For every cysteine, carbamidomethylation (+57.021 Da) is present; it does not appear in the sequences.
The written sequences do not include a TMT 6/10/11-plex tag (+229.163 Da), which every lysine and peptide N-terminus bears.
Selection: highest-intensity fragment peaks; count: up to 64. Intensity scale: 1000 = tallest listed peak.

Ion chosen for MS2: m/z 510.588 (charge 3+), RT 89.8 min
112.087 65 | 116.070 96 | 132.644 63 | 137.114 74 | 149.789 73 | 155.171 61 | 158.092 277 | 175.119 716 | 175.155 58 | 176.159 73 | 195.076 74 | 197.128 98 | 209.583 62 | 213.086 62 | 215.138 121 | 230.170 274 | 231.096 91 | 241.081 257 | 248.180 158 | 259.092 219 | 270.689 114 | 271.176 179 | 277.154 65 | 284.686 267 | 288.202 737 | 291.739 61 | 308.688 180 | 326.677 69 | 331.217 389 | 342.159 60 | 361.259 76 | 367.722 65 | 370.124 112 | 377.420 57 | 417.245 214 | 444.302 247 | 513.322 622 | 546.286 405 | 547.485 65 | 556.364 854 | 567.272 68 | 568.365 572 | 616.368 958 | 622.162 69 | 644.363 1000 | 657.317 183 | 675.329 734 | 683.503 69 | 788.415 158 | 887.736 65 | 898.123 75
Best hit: TLS[+79.9663]MIEEEIR [confident]
PTMs: phosphorylation on S3
Monoisotopic mass: 1528.7411 Da
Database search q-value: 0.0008
Protein: PALM2-AKAP2 fusion protein (PALM2AKAP2, Q9Y2D5)
Residues: 949-958
Species: Homo sapiens
Residues whose order the peaks leave open: S3-M4
Ion assignments: Imm-R-NH3 = 112.087; y1-NH3 = 158.092; y1 = 175.119; tag ion = 230.170; EE-CO internal = 231.096; EE-H2O internal = 241.081; EE internal = 259.092; y2-NH3 = 271.176; y2 = 288.202; b1 = 331.217; y3 = 417.245; b2 = 444.302; b3-H3PO4 = 513.322; y4 = 546.286; b4-H3PO4 = 644.363; y5-H2O = 657.317; y5 = 675.329; y6 = 788.415

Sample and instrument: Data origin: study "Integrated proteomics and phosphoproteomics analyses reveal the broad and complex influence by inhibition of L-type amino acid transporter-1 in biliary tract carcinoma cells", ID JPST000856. The analysed material came from Homo sapiens. Conditions of this sample: strain: KKU-213; material: biliary tract cancer cells; extract: IMAC phosphopeptide enrichment. The proteins were cleaved with trypsin. Instrument | Q Exactive.